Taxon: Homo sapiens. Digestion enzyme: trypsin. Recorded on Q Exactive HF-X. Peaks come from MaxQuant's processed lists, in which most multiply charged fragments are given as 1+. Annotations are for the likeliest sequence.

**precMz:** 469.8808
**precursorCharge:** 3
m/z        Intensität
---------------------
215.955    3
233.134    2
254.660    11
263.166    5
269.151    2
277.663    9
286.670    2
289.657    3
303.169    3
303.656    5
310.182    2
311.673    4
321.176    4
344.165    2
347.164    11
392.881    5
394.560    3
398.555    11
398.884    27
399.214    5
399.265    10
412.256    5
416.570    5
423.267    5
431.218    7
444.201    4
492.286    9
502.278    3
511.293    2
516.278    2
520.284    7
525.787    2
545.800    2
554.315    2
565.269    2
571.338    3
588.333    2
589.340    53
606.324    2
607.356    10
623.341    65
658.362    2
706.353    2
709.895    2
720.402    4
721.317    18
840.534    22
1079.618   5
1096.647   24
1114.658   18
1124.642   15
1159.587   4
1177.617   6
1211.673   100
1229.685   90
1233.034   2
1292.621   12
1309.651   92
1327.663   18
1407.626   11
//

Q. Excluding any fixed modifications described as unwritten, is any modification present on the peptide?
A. Yes, namely a heavy SILAC label on R3, a heavy SILAC label on R4, phosphorylation on S5, phosphorylation on S7 and a heavy SILAC label on R10.

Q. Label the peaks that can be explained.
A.
mz,ion
310.182,y2
423.267,y3
344.165,y5++
1292.621,y9
554.315,b4
277.663,b4++
721.317,b5
492.286,y4-H3PO4
589.340,y5-H3PO4
269.151,b4-NH3++
623.341,b5-H3PO4
720.402,b6-H3PO4
444.201,b7-H3PO4++
565.269,b9-H3PO4++
1407.626,prec

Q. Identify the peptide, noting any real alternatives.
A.
* DNR(+6)R(+6)S(ph)PS(ph)LER(+6) (confidence 0.99)

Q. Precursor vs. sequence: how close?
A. Computed m/z 469.8807, giving +0.2 ppm error.

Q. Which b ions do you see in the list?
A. b4 and b5.

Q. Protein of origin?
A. Ribonuclease 3 (DROSHA, Q9NRR4), residues 296 to 305.

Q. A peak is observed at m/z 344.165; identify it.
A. You are looking at y5++ at m/z 344.165, which corresponds to the last 5 residues (PSLER), charge 2+.